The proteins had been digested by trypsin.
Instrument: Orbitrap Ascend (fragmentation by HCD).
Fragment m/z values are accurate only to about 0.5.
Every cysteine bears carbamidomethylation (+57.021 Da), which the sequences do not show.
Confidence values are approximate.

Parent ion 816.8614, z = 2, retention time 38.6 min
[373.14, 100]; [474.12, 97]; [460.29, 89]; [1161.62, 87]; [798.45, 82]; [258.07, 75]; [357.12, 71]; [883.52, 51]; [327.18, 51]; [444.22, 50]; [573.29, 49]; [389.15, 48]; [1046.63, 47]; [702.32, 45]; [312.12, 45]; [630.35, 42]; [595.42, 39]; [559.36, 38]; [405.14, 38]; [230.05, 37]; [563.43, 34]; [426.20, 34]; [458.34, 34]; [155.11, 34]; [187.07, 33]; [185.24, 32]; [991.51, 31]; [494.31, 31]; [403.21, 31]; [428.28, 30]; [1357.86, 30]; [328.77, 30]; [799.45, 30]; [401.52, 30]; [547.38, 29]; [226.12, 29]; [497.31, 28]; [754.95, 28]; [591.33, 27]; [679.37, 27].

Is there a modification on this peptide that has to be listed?
Yes, as follows: a heavy SILAC label on R14.

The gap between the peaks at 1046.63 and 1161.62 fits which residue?
The gap is 114.99, which matches aspartate (D), residue mass 115.03.

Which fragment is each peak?
185.24 y1
595.42 y5
883.52 y8
1046.63 y9
1161.62 y10
1357.86 y12
679.37 y12 2+
373.14 b3
258.07 b2-H2O
444.22 a4

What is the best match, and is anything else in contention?
CDPVDYSNSPEALR[+10.0083]
Certainty: secure

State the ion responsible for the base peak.
m/z 373.14 is due to b3, that is, the first 3 residues (CDP), charge 1+.

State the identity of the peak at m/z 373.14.
Ion: b3. m/z: 373.14. Corresponds to the first 3 residues (CDP), charge 1+.

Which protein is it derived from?
Very long chain fatty acid elongase 1 (ELOVL1, Q9BW60), residues 93 to 106.

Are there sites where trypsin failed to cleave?
Missed sites: 0.